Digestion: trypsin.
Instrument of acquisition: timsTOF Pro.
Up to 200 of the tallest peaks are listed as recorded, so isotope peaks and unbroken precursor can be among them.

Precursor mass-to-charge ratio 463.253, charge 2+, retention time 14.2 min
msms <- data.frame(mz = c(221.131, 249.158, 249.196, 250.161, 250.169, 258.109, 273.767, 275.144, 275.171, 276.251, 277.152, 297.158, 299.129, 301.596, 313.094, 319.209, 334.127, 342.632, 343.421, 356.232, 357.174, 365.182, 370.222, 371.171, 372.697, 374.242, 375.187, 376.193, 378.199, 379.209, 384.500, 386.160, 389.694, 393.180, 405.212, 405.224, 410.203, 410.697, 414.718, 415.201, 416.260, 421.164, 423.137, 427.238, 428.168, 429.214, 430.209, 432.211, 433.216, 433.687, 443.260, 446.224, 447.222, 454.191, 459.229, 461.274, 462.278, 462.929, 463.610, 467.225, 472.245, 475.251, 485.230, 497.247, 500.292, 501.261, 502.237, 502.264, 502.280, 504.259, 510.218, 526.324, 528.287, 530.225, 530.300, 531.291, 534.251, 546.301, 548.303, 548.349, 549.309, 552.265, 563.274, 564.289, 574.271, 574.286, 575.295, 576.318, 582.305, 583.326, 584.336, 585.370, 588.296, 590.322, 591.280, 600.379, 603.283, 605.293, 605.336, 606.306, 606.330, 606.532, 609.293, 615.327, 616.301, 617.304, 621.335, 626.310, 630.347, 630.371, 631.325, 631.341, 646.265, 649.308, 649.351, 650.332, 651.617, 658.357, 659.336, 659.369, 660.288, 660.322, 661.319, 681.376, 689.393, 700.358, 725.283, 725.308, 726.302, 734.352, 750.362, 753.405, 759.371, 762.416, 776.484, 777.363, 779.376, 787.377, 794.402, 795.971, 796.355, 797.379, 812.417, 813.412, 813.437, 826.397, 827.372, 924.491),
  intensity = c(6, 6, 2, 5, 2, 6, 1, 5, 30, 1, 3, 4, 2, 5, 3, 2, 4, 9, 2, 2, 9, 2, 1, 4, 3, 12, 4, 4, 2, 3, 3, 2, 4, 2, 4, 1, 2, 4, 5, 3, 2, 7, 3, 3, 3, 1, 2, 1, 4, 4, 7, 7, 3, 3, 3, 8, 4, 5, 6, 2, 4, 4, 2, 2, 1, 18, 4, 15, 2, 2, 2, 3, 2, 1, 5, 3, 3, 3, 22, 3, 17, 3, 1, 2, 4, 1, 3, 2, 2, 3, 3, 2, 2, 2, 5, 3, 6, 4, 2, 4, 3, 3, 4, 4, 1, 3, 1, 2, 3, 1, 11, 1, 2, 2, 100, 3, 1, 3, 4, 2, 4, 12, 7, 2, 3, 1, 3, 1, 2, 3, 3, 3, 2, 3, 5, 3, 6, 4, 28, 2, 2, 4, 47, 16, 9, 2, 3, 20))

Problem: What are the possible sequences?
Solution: IYTSSVAGK
Confidence: confident, 99%

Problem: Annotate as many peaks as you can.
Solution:
  249.158 a2
  275.171 y3
  277.152 b2
  374.242 y4
  375.187 internal TSSV
  378.199 b3
  443.260 y5-H2O
  461.274 y5
  462.278 y5 isotope
  530.300 y6-H2O
  534.251 b5-H2O
  548.303 y6
  549.309 y6 isotope
  552.265 b5
  631.341 y7-H2O
  649.351 y7
  794.402 y8-H2O
  812.417 y8

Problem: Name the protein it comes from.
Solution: TonB-dependent outer membrane receptor ChvT (chvT, A0A0H3CCA6), residues 811 to 819.

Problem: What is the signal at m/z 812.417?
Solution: The peak at m/z 812.417 comes from y8, that is, the last 8 residues (YTSSVAGK), charge 1+.

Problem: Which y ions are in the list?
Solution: y3, y4, y5, y6, y7 and y8.